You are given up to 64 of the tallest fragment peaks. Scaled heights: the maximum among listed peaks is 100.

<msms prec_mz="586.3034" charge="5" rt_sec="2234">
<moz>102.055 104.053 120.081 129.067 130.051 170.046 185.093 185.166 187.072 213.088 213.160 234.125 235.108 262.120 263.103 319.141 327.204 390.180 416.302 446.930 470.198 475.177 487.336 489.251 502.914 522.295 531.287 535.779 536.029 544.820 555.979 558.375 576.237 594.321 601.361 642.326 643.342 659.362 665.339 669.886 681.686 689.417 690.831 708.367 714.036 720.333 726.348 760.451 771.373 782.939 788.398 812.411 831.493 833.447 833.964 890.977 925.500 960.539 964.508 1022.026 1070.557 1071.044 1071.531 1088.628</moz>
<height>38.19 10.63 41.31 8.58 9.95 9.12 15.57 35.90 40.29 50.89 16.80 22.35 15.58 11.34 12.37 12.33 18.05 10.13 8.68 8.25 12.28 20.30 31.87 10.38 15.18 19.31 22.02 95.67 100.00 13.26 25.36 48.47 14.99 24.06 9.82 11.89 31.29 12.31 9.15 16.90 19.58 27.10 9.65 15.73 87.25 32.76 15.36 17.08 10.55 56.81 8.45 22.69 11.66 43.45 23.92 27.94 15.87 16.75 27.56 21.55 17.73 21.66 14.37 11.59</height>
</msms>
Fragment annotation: 416.302 [y3], 487.336 [y4], 558.375 [y5], 689.417 [y6], 760.451 [y7], 831.493 [y8], 960.539 [y9], 1088.628 [y10], 544.820 [y10^2], 601.361 [y11^2], 669.886 [y12^2], 446.930 [y12^3], 782.939 [y14^2], 522.295 [y14^3], 555.979 [y15^3], 890.977 [y16^2], 594.321 [y16^3], 964.508 [y17^2], 643.342 [y17^3], 1022.026 [y18^2], 681.686 [y18^3], 1070.557 [y19^2], 714.036 [y19^3], 213.160 [b2], 327.204 [b3], 531.287 [b5], 659.362 [b7], 788.398 [b8], 642.326 [b7-17], 771.373 [b8-17], 185.166 [a2], 129.067 [GA internal], 185.093 [PD-28 internal], 187.072 [GE internal], 213.088 [PD internal], 234.125 [NF-28 internal], 235.108 [DF-28 internal], 262.120 [NF internal], 263.103 [DF internal], 319.141 [NFG internal], 390.180 [NFGA internal], 576.237 [PDFDT internal], 102.055 [immonium E], 104.053 [immonium M], 120.081 [immonium F]
Candidates, best first:
  VINFGAGEPDFDTPEHIKEAAMAAIRK 0.99
Calculated monoisotopic mass: 2926.4647 Da; Bonds covered: 20 of 26; From protein: Aminotransferase (SAMN02745219_00479, A0A1M6BQT0)

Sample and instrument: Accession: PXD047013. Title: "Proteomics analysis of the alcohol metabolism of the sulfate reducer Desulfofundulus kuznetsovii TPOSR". The sample was sourced from Desulfofundulus sp. TPOSR. Proteins were digested with trypsin. Instrument and fragmentation method: Orbitrap Exploris 480, HCD.